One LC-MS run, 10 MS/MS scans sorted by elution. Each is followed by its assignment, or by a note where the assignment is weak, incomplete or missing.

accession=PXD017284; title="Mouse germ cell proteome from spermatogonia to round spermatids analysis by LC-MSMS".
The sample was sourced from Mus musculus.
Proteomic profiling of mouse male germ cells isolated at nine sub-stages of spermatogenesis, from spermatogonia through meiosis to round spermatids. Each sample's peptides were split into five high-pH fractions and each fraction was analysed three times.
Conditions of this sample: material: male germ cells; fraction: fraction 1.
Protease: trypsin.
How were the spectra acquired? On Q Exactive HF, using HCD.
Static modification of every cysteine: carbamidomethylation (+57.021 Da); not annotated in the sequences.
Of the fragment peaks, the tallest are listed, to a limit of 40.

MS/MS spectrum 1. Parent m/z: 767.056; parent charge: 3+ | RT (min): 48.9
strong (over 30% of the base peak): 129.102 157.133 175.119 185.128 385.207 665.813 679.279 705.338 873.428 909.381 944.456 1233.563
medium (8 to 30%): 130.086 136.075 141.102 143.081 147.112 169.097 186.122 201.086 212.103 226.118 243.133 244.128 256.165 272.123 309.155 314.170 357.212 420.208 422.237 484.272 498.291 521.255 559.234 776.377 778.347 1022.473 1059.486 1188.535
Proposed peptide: IAAELVSADKIEDAPAPSTSADK
Certainty: 0.99
Mods: none; Calculated mass: 2298.1591 Da; Intensity explained: 63%; Bond coverage: 12 of 22; Order not fixed by the main ion series: I1-A2, V6-I11, D13-A14, P17-S18, S20-D22
Ions assigned:
129.10 → y1-H2O
130.09 → y1-NH3
141.10 → internal AP-CO
143.08 → internal AA
147.11 → y1
157.13 → a2
169.10 → internal AP
185.13 → b2
201.09 → internal AE
243.13 → internal EL
244.13 → y2-H2O
256.17 → b3
272.12 → internal AAE
314.17 → internal AEL
357.21 → a4
385.21 → b4
420.21 → y4
498.29 → b5
521.26 → y5
559.23 → internal PSTSAD
705.34 → y7
776.38 → y8
873.43 → y9
1059.49 → y11
1188.54 → y12

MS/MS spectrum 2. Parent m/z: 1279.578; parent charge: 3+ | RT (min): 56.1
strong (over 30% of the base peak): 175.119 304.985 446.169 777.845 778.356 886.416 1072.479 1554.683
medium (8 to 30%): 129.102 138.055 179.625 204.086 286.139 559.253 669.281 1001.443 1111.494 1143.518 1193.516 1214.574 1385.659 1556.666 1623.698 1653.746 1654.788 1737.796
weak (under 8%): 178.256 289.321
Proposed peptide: ELSSGQDVAHSPQESALCGLDVPGGEAAADGGHCLSQK selected as M+2
Certainty: 0.60
Ions assigned:
129.10 → y1-H2O
286.14 → internal DVA
446.17 → internal CGLD
777.85 → y16++
886.42 → y8
1001.44 → y9
1072.48 → y10
1111.49 → b11
1143.52 → y11
1214.57 → y12
1554.68 → y16
1623.70 → b16
1653.75 → y17

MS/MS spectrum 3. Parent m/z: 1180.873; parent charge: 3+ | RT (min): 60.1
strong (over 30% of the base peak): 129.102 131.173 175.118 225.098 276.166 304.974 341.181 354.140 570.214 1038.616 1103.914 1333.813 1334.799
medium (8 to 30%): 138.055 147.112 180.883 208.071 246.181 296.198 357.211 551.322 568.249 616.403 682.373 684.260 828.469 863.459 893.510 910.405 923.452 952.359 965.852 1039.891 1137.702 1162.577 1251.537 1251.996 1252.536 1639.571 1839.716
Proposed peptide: SHETDGGSAHGDEEDDGPHFEPVVPLPDKIEVK selected as M+1
Certainty: 0.90
Mods: none; Calculated mass: 3538.6124 Da; Intensity explained: 60%; Bond coverage: 11 of 32; Order not fixed by the main ion series: S1-H2, T4-D5, S8-D16, G17-H19, F20-E21, P22-V24, P25-D28, K29-E31
Ions assigned:
129.10 → y1-H2O
147.11 → y1
225.10 → b2
246.18 → y2
296.20 → internal PVV
341.18 → internal PDK
354.14 → b3
357.21 → y3-H2O
551.32 → internal PLPDK
570.21 → b5
616.40 → y5
682.37 → internal PDKIEV
684.26 → b7
965.85 → b19++
1038.62 → y9
1103.91 → b21++
1333.81 → y12
1639.57 → b16

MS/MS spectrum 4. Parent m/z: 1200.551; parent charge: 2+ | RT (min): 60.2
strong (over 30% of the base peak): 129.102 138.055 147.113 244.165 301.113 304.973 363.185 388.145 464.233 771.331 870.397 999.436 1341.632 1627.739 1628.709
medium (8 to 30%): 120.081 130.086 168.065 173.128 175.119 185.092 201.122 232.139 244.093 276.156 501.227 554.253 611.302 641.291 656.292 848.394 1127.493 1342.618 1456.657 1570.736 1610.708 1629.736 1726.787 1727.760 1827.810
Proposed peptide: LSGNEATVGNDTLQEVCFTSEK selected as M+1
Certainty: 0.99
Mods: only the fixed ones; Calculated mass: 2398.0958 Da; Intensity explained: 68%; Bond coverage: 15 of 21; Order not fixed by the main ion series: L1-S2, G3-E5, A6-T7, G9-N10, T12-L13
Ions assigned:
120.08 → imm F
129.10 → y1-H2O
130.09 → y1-NH3
147.11 → y1
173.13 → a2
201.12 → b2
244.09 → internal NE
276.16 → y2
301.11 → internal GNE
363.19 → y3
388.15 → internal SGNE
464.23 → y4
501.23 → b5
554.25 → b6-H2O
611.30 → y5
656.29 → b7-NH3
771.33 → y6
870.40 → y7
999.44 → y8
1127.49 → y9
1341.63 → y11
1456.66 → y12
1610.71 → y14-NH3
1627.74 → y14
1726.79 → y15

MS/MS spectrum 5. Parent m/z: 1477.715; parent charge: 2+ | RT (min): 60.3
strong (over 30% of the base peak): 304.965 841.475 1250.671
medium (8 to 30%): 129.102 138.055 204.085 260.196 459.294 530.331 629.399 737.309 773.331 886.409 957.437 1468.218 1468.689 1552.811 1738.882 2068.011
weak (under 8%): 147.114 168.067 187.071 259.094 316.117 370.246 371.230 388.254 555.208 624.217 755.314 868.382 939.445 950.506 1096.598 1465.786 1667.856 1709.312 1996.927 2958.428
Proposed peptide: EGEEQSLLAEEADSSKPGPSAPDVAAQLK selected as M+1
Certainty: 0.99
Mods: none; Calculated mass: 2952.4200 Da; Intensity explained: 76%; Bond coverage: 18 of 28; Order not fixed by the main ion series: E1-G2, E4-L7, S15-K16, P17-G18, P19-A21, P22-D23
Ions assigned:
129.10 → y1-H2O
147.11 → y1
187.07 → b2
259.09 → internal EE
260.20 → y2
316.12 → b3
370.25 → y3-H2O
371.23 → y3-NH3
388.25 → y3
459.29 → y4
530.33 → y5
555.21 → b5-H2O
629.40 → y6
755.31 → b7-H2O
773.33 → b7
841.48 → y8
886.41 → b8
939.45 → b9-H2O
957.44 → b9
1096.60 → y11
1250.67 → y13
1465.79 → y15
1468.22 → p-H2O++
1468.69 → p-NH3++
1552.81 → y16
1667.86 → y17
1738.88 → y18
2068.01 → y21

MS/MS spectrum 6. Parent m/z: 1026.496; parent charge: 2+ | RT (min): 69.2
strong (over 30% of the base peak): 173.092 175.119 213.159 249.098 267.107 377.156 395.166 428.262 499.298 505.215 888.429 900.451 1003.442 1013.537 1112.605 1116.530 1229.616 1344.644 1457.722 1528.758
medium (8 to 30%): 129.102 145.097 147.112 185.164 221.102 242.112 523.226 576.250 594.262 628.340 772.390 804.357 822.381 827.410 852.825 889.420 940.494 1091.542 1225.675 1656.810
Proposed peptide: EHQQALDILDMEEPINR selected as M+1
Certainty: 0.99
Mods: none; Calculated mass: 2049.9790 Da; Intensity explained: 59%; Bond coverage: 12 of 16; Order not fixed by the main ion series: E1-H2, M11-E12, P14-N16
Ions assigned:
175.12 → y1
249.10 → b2-H2O
267.11 → b2
377.16 → b3-H2O
395.17 → b3
499.30 → y4
505.22 → b4-H2O
523.23 → b4
576.25 → b5-H2O
594.26 → b5
628.34 → y5
804.36 → b7-H2O
822.38 → b7
888.43 → y7
1003.44 → y8
1116.53 → y9
1229.62 → y10
1344.64 → y11
1457.72 → y12
1528.76 → y13
1656.81 → y14

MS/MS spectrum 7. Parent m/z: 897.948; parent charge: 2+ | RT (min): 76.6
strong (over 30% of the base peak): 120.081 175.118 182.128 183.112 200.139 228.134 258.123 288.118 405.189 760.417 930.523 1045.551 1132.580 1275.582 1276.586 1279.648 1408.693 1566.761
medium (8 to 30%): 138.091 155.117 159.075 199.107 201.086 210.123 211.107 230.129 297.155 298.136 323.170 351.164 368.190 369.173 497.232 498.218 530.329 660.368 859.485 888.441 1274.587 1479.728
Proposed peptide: QVSAEFSDAVTEEILR selected as M+1
Certainty: 0.99
Mods: none; Calculated mass: 1792.8843 Da; Intensity explained: 68%; Bond coverage: 11 of 15; Order not fixed by the main ion series: Q1-V2, T11-E12, E13-L15
Ions assigned:
120.08 → imm F
159.08 → internal SA
175.12 → y1
200.14 → a2
201.09 → internal AE
210.12 → b2-H2O
211.11 → b2-NH3
228.13 → b2
288.12 → internal SAE
297.16 → b3-H2O
298.14 → b3-NH3
368.19 → b4-H2O
369.17 → b4-NH3
497.23 → b5-H2O
498.22 → b5-NH3
530.33 → y4
760.42 → y6
859.49 → y7
888.44 → p-H2O++
930.52 → y8
1045.55 → y9
1132.58 → y10
1279.65 → y11
1408.69 → y12
1479.73 → y13
1566.76 → y14

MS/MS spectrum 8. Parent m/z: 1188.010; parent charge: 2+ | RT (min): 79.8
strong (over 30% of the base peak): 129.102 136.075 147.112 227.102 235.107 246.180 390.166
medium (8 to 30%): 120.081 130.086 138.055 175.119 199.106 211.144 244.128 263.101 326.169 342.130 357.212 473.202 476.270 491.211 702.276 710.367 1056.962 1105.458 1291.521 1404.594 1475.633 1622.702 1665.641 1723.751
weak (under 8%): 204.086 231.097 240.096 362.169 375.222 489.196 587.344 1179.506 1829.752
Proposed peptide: DFPEYTFAIADEEDYATEVK + a sodium ion in place of a proton (+21.982 Da) (site open)
Certainty: 0.90
Ions assigned:
120.08 → imm F
129.10 → y1-H2O
130.09 → y1-NH3
136.08 → imm Y
147.11 → y1
199.11 → internal PE-CO
227.10 → internal PE
231.10 → internal TE
235.11 → a2
246.18 → y2
263.10 → b2
357.21 → y3-H2O
375.22 → y3
390.17 → internal PEY
476.27 → y4
489.20 → b4
491.21 → internal PEYT
710.37 → y6
1056.96 → y18++
1105.46 → y9
1179.51 → p-NH3++
1291.52 → y11
1404.59 → y12
1475.63 → y13
1622.70 → y14
1665.64 → b14
1723.75 → y15

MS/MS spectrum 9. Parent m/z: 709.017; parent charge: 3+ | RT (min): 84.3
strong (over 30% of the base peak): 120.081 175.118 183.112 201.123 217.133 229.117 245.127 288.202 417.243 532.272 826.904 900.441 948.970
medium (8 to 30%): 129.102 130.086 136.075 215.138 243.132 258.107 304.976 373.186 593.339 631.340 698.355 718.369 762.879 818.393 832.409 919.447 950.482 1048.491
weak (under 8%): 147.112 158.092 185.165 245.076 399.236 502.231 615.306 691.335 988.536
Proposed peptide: LDPFQELVLESNSVDELR with a sodium ion in place of a proton (+21.982 Da); the site is not settled
Certainty: 0.90
Ions assigned:
120.08 → imm F
158.09 → y1-NH3
175.12 → y1
201.12 → a2
215.14 → internal EL-CO
217.13 → internal PF-CO
229.12 → b2
243.13 → internal EL
245.08 → internal DE
245.13 → internal PF
258.11 → internal QE
288.20 → y2
373.19 → internal PFQ
399.24 → y3-H2O
417.24 → y3
502.23 → internal PFQE
532.27 → y4
631.34 → y5
698.36 → y12++
718.37 → y6
762.88 → y13++
818.39 → y14-NH3++
826.90 → y14++
832.41 → y7
900.44 → y15++
919.45 → y8
948.97 → y16++

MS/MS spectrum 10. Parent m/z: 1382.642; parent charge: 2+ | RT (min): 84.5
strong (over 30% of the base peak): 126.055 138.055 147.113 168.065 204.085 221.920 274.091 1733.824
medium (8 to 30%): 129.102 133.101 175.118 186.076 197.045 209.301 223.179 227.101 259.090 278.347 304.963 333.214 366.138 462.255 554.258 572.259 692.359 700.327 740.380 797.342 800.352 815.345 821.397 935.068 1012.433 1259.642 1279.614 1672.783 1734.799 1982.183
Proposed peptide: EGEKQQDSQPEEVMDVLEMVESVK selected as M+1
Certainty: 0.90
Mods: none; Calculated mass: 2762.2626 Da; Intensity explained: 32%; Bond coverage: 10 of 23; Order not fixed by the main ion series: E1-Q5, S8-Q9, P10-V13, M14-L17, M19-V20, S22-V23
Ions assigned:
129.10 → y1-H2O
147.11 → y1
333.21 → y3
462.26 → y4
554.26 → b5-H2O
572.26 → b5
692.36 → y6
700.33 → b6
797.34 → b7-H2O
815.35 → b7
821.40 → y7
1012.43 → b9-H2O
1279.61 → y11
1733.82 → y15